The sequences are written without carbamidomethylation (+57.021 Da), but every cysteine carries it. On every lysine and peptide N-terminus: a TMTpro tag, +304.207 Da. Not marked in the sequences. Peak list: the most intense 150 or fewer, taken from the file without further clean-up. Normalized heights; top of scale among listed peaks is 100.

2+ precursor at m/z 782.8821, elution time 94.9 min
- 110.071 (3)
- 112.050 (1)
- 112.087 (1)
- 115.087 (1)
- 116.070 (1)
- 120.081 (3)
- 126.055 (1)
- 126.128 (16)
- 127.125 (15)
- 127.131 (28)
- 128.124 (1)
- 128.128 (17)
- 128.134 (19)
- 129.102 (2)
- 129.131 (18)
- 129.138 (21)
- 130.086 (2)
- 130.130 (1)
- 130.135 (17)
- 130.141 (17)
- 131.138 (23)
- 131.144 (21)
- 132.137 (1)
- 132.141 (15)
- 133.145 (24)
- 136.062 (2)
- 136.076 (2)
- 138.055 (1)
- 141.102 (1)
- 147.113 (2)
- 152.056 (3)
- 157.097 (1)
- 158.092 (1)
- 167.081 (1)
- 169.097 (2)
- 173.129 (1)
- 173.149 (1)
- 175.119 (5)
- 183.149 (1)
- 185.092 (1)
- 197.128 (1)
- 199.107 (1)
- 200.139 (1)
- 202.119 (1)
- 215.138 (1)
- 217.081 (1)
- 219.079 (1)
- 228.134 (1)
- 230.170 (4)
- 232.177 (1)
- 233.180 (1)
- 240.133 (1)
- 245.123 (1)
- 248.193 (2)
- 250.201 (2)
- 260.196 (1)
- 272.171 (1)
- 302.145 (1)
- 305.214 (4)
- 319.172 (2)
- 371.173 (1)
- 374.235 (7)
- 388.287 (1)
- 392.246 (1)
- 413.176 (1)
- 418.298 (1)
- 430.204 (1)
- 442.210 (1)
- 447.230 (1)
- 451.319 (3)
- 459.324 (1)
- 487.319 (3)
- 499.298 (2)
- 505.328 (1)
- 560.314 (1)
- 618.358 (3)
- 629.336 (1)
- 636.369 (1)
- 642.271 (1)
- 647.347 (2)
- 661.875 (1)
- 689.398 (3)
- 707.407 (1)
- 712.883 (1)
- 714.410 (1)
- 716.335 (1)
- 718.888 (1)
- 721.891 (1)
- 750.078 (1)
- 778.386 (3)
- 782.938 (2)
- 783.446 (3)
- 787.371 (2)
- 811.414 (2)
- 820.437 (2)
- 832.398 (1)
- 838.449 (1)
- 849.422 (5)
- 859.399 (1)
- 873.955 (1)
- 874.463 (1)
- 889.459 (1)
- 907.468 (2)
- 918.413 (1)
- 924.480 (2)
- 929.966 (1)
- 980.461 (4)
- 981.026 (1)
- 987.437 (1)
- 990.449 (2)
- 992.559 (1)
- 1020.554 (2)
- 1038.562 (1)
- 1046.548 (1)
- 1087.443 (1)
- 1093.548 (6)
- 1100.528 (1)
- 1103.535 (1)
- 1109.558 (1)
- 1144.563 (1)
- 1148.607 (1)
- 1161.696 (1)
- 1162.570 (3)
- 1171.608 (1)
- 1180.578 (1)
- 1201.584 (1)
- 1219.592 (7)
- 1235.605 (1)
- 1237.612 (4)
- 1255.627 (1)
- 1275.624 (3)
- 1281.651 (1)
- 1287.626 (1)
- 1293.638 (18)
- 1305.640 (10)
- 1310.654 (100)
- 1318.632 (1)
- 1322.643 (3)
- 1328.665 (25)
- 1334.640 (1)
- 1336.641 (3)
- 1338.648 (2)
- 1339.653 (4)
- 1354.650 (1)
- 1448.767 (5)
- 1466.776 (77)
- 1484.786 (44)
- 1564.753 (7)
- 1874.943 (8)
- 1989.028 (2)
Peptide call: S(ph)LMAMSLQGSR
Reliability: 0.90
Modifications: phosphorylation on S1 | Chemical formula: C55[13C]7H111N16[15N]2O22PS2 | Calculated monoisotopic mass: 1563.7475 Da | Share of listed intensity explained: 43% | Backbone bonds with an ion: 9 of 10 | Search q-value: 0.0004 | Protein match: Syntaphilin (Snph, A0A8L2Q5Z5) | Position in protein: 43-53 | Protein's organism: Rattus norvegicus | Neutral mass: 1563.750 Da | Order not fixed by the main ion series: G9-S10
Ions assigned: Imm-R-NH3 = 112.087 | tag reporter = 126.128 | tag reporter = 127.125 | tag reporter = 127.131 | tag reporter = 128.124 | tag reporter = 128.128 | tag reporter = 128.134 | tag reporter = 129.131 | tag reporter = 129.138 | tag reporter = 130.130 | tag reporter = 130.135 | tag reporter = 130.141 | tag reporter = 131.138 | tag reporter = 131.144 | tag reporter = 132.137 | tag reporter = 132.141 | tag reporter = 133.145 | y1-NH3 = 158.092 | y1 = 175.119 | y2-NH3 = 245.123 | y3-NH3 = 302.145 | tag ion = 305.214 | y3 = 319.172 | y4-NH3 = 430.204 | y4 = 447.230 | b2-H3PO4 = 487.319 | y5 = 560.314 | b3-H3PO4 = 618.358 | y6-H2O = 629.336 | y6 = 647.347 | b4-H3PO4 = 689.398 | b3 = 716.335 | y7 = 778.386 | b4 = 787.371 | b5-H3PO4 = 820.437 | y8-NH3 = 832.398 | y8 = 849.422 | b6-H3PO4 = 907.468 | b5 = 918.413 | y9 = 980.461 | b6-H2O = 987.437 | b7-H3PO4 = 1020.554 | y10 = 1093.548 | b7-H2O = 1100.528 | b8-H3PO4 = 1148.607 | p = 1564.753

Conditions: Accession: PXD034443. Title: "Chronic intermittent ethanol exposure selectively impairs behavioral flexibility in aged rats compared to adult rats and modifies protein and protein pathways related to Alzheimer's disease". The sample analysed here came from Rattus norvegicus. Experimental condition: material: hippocampus; time: young adult (8 weeks old at start); extract: phosphopeptide enrichment; tmt mix: ethanol gavage and water gavage rats; fraction: 10. Digestion protease: trypsin. Acquired on Q Exactive HF.